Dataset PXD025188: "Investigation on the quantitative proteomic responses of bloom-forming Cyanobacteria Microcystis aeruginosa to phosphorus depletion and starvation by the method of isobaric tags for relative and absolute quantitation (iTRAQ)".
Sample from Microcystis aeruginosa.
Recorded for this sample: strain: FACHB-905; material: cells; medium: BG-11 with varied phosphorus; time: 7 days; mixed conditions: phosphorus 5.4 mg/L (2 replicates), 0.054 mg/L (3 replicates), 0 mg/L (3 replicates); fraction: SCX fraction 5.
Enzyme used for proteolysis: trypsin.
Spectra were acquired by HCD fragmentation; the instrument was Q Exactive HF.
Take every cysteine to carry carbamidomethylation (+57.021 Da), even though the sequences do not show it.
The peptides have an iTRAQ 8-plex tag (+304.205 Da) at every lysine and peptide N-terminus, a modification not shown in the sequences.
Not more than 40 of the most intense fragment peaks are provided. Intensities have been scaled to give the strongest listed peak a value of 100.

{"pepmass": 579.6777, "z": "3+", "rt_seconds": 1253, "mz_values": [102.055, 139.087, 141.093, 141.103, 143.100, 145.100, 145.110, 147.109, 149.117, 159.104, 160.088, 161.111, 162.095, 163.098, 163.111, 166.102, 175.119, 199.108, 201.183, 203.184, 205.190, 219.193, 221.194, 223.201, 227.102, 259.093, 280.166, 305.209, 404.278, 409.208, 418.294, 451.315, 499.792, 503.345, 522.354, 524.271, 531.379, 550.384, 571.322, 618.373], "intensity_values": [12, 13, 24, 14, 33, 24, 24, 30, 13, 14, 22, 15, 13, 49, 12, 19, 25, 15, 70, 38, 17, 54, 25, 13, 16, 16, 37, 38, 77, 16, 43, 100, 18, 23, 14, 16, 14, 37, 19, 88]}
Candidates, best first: {"VVDPEETLVK": "probable"}
Elemental formula: C64[13C]14H133N17[15N]2O24; Theoretical neutral mass: 1736.0181 Da; Mass error: -3.9 ppm; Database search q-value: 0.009; Measured neutral mass: 1736.011 Da; Residues whose order the peaks leave open: P4-L8
Interpreted peaks:
mz,ion
102.055,imm. E
305.209,intact tag
404.278,b1
451.315,y1
503.345,b2
550.384,y2
618.373,b3